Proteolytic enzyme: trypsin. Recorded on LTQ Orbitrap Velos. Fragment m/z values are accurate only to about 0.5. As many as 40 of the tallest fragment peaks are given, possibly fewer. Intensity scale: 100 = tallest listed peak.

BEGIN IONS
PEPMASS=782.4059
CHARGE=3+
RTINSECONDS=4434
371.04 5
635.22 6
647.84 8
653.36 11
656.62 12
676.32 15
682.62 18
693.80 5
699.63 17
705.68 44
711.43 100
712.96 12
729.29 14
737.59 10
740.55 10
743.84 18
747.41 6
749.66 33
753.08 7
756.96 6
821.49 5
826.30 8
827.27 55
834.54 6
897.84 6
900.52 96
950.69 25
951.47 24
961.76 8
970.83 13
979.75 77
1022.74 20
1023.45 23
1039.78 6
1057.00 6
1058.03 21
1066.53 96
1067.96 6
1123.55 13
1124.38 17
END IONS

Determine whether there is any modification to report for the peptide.
Yes. Modification entry: carbamidomethylation on C19.

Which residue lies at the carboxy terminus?
Lysine (K).

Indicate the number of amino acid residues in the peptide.
The peptide is 21 residues long.

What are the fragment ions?
ion	m/z
y5	635.22
y7 +AQ	834.54
y11++	656.62
y12++ +L	712.96
y14++ +VQ	826.30
y16++ +TF	950.69
y17+++ +G	653.36
y18++ +S	1022.74
y19++ +S	1066.53
y19+++	711.43
y20++ +D	1123.55
y20+++	749.66
b13++	699.63
y19-H2O++	1057.00
b4-H2O	371.04
b14-H2O++	747.41
b7-H2O or y18-H2O+++	676.32

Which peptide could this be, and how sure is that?
VDSSGTFVQLHLNLAQTAC(cam)RK
Chance of being right: 0.99

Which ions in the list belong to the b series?
b13.

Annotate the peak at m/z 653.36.
The annotation at m/z 653.36 is y17+++, which stands for the last 17 residues (GTFVQLHLNLAQTACRK), charge 3+.

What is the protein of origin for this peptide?
Retinoic acid receptor responder protein 2 (RARRES2, A0A8V1AFG4), residues 62 to 82; the same sequence is also encoded elsewhere (other genes: 1).

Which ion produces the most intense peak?
Ion: y19+++. m/z: 711.43. Corresponds to the last 19 residues (SSGTFVQLHLNLAQTACRK), charge 3+.